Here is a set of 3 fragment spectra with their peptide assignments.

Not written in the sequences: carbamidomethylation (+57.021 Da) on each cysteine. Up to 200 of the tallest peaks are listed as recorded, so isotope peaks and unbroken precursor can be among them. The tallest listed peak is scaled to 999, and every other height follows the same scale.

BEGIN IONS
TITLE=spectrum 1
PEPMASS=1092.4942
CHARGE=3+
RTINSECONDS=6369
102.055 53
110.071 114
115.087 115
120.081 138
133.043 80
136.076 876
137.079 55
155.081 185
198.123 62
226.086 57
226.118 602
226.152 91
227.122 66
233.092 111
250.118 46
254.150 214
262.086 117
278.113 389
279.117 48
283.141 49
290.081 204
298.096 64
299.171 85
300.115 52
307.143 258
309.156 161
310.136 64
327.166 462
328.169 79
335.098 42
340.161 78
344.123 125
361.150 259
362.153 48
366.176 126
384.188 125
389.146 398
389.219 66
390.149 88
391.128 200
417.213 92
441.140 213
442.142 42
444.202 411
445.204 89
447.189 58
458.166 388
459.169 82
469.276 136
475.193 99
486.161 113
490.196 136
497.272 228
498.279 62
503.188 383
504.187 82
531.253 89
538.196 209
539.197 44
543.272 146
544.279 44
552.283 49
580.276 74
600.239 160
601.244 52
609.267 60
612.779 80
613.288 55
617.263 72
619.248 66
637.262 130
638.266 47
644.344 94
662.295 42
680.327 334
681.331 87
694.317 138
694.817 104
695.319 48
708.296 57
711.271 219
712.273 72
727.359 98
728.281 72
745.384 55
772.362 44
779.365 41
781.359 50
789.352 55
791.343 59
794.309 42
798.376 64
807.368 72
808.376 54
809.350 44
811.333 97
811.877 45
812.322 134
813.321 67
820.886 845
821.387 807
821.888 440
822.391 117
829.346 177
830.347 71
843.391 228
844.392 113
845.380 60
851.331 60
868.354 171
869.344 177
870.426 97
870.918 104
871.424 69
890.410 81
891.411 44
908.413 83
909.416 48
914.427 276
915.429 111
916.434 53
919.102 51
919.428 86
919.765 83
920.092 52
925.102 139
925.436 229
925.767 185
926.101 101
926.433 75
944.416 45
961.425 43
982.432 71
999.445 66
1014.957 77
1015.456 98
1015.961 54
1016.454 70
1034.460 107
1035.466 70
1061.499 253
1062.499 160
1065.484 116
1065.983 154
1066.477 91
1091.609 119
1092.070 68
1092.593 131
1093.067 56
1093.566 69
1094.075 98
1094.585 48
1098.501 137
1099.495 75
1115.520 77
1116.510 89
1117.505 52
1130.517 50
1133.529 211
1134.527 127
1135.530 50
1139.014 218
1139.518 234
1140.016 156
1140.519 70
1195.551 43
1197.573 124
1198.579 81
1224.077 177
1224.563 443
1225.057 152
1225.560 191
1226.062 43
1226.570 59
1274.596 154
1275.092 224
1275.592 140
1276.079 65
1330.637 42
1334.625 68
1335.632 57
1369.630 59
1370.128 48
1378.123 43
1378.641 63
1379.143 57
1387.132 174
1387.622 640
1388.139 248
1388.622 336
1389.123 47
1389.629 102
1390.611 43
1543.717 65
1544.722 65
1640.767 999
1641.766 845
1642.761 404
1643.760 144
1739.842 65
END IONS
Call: [-17.0265]-QNYNPQTGIFTCEVPGVYYFAYHVHCK (99%)
Peak assignments:
307.143  y2
444.202  y3
543.272  y4
680.327  y5
843.391  y6
914.427  y7
1061.499  y8
531.253  y8^2+
1224.563  y9
612.779  y9^2+
1387.622  y10
694.317  y10^2+
1543.717  y12
772.362  y12^2+
1640.767  y13
820.886  y13^2+
1739.842  y14
870.426  y14^2+
1014.957  y16^2+
1065.484  y17^2+
1139.014  y18^2+
1195.551  y19^2+
1224.077  y20^2+
1274.596  y21^2+
1387.132  y23^2+
226.086  b2
389.146  b3
503.188  b4
600.239  b5
829.346  b7
999.445  b9
1130.517  y18-17^2+
1378.123  y23-18^2+
486.161  b4-17
711.271  b6-17
811.333  b7-18
812.322  b7-17
868.354  b8-18
869.344  b8-17
982.432  b9-17
361.150  a3
475.193  a4
155.081  PG internal
198.123  PQ-28 internal
226.118  PQ internal
250.118  NY-28 internal
254.150  VPG internal
262.086  TC internal
278.113  NY internal
290.081  CE internal
298.096  HC internal
309.156  PQT-18 internal
327.166  PQT internal
340.161  NPQ internal
384.188  PQTG internal
391.128  TCE internal
417.213  PGVY internal
490.196  TCEV internal
497.272  PQTGI internal
538.196  FTCE internal
580.276  PGVYY internal
644.344  PQTGIF internal
102.055  imm. E
110.071  imm. H
120.081  imm. F
133.043  imm. C(cam)
136.076  imm. Y
137.079  imm. Y 13C
227.122  PQ internal 13C
279.117  NY internal 13C
328.169  PQT internal 13C
362.153  a3 13C
390.149  b3 13C
445.204  y3 13C
498.279  PQTGI internal 13C
504.187  b4 13C
539.197  FTCE internal 13C
544.279  y4 13C
601.244  b5 13C
681.331  y5 13C
694.817  y10^2+ 13C
695.319  y10^2+ 13C2
712.273  b6-17 13C
813.321  b7-17 13C
821.387  y13^2+ 13C
821.888  y13^2+ 13C2
822.391  y13^2+ 13C3
830.347  b7 13C
844.392  y6 13C
915.429  y7 13C
916.434  y7 13C2
1015.456  y16^2+ 13C
1015.961  y16^2+ 13C2
1016.454  y16^2+ 13C3
1062.499  y8 13C
1065.983  y17^2+ 13C
1066.477  y17^2+ 13C2
1139.518  y18^2+ 13C
1140.016  y18^2+ 13C2
1140.519  y18^2+ 13C3
1225.560  y9 13C
1226.570  y9 13C2
1275.092  y21^2+ 13C
1275.592  y21^2+ 13C2
1388.622  y10 13C
1389.629  y10 13C2
1544.722  y12 13C
1641.766  y13 13C
1642.761  y13 13C2
1643.760  y13 13C3

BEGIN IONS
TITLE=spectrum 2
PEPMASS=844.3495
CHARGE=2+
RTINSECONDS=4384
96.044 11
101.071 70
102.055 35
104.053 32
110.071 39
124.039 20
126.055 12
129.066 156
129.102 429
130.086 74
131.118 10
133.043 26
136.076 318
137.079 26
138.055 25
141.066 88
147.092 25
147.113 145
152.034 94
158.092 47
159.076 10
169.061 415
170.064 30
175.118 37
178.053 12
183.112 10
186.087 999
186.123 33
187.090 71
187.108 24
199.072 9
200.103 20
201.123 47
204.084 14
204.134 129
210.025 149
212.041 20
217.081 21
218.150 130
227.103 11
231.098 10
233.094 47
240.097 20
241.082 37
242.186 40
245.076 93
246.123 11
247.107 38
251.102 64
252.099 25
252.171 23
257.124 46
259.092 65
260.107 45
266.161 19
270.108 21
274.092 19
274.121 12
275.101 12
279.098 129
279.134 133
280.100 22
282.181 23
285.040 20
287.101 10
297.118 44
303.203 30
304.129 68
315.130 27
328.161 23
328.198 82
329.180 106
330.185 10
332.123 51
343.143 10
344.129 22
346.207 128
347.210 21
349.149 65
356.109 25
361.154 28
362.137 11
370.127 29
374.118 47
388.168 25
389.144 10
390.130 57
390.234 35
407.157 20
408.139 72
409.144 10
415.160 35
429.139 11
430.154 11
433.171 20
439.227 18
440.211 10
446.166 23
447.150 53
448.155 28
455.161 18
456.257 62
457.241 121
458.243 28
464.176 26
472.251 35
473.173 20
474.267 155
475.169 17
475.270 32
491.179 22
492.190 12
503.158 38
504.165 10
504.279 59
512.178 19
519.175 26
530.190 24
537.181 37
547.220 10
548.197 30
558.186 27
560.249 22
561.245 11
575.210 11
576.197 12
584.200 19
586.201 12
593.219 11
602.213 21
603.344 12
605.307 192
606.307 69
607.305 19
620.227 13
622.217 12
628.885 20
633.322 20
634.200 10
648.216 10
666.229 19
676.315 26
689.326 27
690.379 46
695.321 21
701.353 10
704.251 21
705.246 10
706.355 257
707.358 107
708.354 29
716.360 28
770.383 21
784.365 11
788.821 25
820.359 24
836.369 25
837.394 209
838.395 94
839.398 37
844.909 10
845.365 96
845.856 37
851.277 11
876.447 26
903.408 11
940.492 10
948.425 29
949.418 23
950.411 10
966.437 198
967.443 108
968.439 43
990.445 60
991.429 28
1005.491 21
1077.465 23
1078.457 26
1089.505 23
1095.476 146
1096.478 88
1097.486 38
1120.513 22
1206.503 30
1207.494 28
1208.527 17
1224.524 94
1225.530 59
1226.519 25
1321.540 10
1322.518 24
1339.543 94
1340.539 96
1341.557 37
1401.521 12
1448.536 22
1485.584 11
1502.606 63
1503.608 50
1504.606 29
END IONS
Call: GQYDEEEMTMQQAK (99%)
Peak assignments:
147.113  y1
218.150  y2
346.207  y3
474.267  y4
605.307  y5
706.355  y6
837.394  y7
966.437  y8
1095.476  y9
1224.524  y10
1339.543  y11
1502.606  y12
186.087  b2
349.149  b3
464.176  b4
593.219  b5
129.102  y1-18
130.086  y1-17
201.123  y2-17
328.198  y3-18
329.180  y3-17
456.257  y4-18
457.241  y4-17
689.326  y6-17
948.425  y8-18
1077.465  y9-18
1078.457  y9-17
1206.503  y10-18
1321.540  y11-18
1322.518  y11-17
1485.584  y12-17
169.061  b2-17
332.123  b3-17
446.166  b4-18
447.150  b4-17
575.210  b5-18
576.197  b5-17
704.251  b6-18
158.092  a2
200.103  QA internal
217.081  DE-28 internal
231.098  EE-28 internal
233.094  MT internal
241.082  EE-18 internal
245.076  DE internal
251.102  YD-28 internal
257.124  QQ internal
259.092  EE internal
260.107  MQ internal
279.098  YD internal
328.161  QQA internal
343.143  TMQ-18 internal
344.129  EMT-18 internal
356.109  DEE-18 internal
361.154  TMQ internal
362.137  EMT internal
374.118  DEE internal
390.130  EEM internal
407.157  QYD internal
408.139  YDE internal
491.179  EEMT internal
503.158  DEEE internal
519.175  EEEM internal
537.181  YDEE internal
101.071  imm. Q
102.055  imm. E
104.053  imm. M
136.076  imm. Y
137.079  imm. Y 13C
170.064  b2-17 13C
187.090  b2 13C
280.100  YD internal 13C
330.185  y3-17 13C
347.210  y3 13C
409.144  YDE internal 13C
448.155  b4-17 13C
458.243  y4-17 13C
475.270  y4 13C
504.165  DEEE internal 13C
606.307  y5 13C
607.305  y5 13C2
707.358  y6 13C
838.395  y7 13C
839.398  y7 13C2
967.443  y8 13C
968.439  y8 13C2
1096.478  y9 13C
1097.486  y9 13C2
1225.530  y10 13C
1340.539  y11 13C
1503.608  y12 13C
1504.606  y12 13C2

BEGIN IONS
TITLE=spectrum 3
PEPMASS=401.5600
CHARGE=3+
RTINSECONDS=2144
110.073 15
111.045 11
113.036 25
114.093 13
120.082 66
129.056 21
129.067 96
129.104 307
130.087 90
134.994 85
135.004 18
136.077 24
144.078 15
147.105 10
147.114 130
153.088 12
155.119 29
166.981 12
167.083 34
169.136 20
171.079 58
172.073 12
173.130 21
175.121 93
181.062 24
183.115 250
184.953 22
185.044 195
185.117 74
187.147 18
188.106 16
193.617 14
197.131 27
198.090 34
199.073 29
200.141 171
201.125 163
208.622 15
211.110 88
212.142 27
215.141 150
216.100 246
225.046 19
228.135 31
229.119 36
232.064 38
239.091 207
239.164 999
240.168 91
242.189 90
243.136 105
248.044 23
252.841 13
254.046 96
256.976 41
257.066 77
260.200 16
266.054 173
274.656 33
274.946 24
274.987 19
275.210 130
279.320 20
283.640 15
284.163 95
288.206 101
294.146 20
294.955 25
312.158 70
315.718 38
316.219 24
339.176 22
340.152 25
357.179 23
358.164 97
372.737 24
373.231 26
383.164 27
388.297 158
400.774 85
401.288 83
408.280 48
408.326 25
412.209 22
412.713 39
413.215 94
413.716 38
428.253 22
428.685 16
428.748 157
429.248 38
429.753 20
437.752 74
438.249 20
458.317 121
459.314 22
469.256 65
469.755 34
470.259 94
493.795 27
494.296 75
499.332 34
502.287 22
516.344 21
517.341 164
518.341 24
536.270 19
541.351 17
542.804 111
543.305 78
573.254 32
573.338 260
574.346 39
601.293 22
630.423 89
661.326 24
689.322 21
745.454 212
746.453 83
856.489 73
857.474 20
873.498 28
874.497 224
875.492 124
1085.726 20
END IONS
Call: TNIEDLQ[+0.9840]IKK (99%)
Peak assignments:
147.114  y1
275.210  y2
388.297  y3
517.341  y4
630.423  y5
315.718  y5^2+
745.454  y6
373.231  y6^2+
874.497  y7
437.752  y7^2+
494.296  y8^2+
216.100  b2
573.254  b5
129.104  y1-18
130.087  y1-17
499.332  y4-18
856.489  y7-18
857.474  y7-17
428.748  y7-18^2+
542.804  y9-17^2+
198.090  b2-18
199.073  b2-17
312.158  b3-17
188.106  a2
340.152  IED-18 internal
357.179  NIE internal
358.164  IED internal
316.219  y5^2+ 13C
429.248  y7-18^2+ 13C
429.753  y7-18^2+ 13C2
518.341  y4 13C
543.305  y9-17^2+ 13C
746.453  y6 13C

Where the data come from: Sample organism: Homo sapiens. Enzyme used for proteolysis: trypsin. Fragmentation mode: HCD.